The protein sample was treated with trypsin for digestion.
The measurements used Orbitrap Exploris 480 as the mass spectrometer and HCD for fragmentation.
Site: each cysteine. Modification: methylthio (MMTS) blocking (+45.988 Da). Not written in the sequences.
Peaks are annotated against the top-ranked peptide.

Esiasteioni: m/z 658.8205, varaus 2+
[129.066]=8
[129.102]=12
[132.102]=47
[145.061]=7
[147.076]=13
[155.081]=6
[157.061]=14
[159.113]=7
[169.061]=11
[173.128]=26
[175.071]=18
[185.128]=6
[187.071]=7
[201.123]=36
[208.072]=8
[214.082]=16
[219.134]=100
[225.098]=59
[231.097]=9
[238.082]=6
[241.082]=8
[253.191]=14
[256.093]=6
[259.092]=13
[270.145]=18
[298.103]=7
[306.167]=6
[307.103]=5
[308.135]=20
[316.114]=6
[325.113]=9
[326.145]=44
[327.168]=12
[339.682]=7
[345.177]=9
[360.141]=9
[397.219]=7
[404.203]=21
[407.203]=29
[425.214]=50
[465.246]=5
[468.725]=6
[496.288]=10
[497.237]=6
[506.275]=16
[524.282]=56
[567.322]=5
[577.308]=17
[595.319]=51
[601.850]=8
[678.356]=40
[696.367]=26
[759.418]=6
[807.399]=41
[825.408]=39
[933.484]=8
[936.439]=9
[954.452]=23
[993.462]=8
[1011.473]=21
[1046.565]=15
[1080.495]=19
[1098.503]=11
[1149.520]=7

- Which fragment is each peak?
  y1: 132.102
internal GS: 145.061
internal SS-CO: 147.076
internal SS-H2O: 157.061
internal EG-H2O: 169.061
internal SS: 175.071
internal EG: 187.071
y2-H2O: 201.123
y2: 219.134
b2: 225.098
internal TE: 231.097
internal EE-H2O: 241.082
internal EE: 259.092
internal EEG-H2O: 298.103
y3: 306.167
b3-H2O: 308.135
internal EEG: 316.114
b3: 326.145
b7-H2O^2: 339.682
y4-H2O: 345.177
internal TEE: 360.141
a4: 397.219
b8-H2O^2: 404.203
b4-H2O: 407.203
b4: 425.214
b9-H2O^2: 468.725
a5: 496.288
b10-H2O^2: 497.237
b5-H2O: 506.275
b5: 524.282
a6: 567.322
b6-H2O: 577.308
b6: 595.319
b7-H2O: 678.356
b7: 696.367
b8-H2O: 807.399
b8: 825.408
b9-H2O: 936.439
b9: 954.452
b10-H2O: 993.462
b10: 1011.473
b11-H2O: 1080.495
b11: 1098.503

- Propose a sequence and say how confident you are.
  SHTVVATEEGSSL
Confidence in the match: very strong